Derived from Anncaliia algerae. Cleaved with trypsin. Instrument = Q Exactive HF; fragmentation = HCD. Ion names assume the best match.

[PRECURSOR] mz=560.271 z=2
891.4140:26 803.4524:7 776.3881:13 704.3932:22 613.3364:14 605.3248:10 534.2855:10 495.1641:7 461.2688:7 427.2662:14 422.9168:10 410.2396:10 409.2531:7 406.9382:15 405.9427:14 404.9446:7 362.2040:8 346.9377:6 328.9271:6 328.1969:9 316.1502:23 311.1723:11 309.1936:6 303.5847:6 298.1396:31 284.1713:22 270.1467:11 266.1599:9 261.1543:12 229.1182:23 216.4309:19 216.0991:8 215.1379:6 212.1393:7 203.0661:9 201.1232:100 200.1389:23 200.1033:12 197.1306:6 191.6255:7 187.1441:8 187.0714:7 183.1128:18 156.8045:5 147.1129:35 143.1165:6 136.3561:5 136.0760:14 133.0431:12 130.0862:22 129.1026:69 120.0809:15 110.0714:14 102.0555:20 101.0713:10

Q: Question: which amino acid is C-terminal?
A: It is lysine (K).

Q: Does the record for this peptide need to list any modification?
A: No modification to report.

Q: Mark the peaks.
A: 147.1129 (y1); 284.1713 (y2); 613.3364 (y5); 776.3881 (y6); 891.4140 (y7); 229.1182 (b2); 129.1026 (y1-H2O); 130.0862 (y1-NH3); 266.1599 (y2-H2O); 201.1232 (a2); 316.1502 (a3); 102.0555 (E immonium); 110.0714 (H immonium); 136.0760 (Y immonium)

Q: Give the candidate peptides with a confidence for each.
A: DLDYSEIHK
Certainty: 0.99

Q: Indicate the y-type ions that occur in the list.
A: y1, y2, y5, y6 and y7.

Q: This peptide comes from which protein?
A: ADF-H domain-containing protein (H312_00994, A0A059F3N3), residues 139 to 147.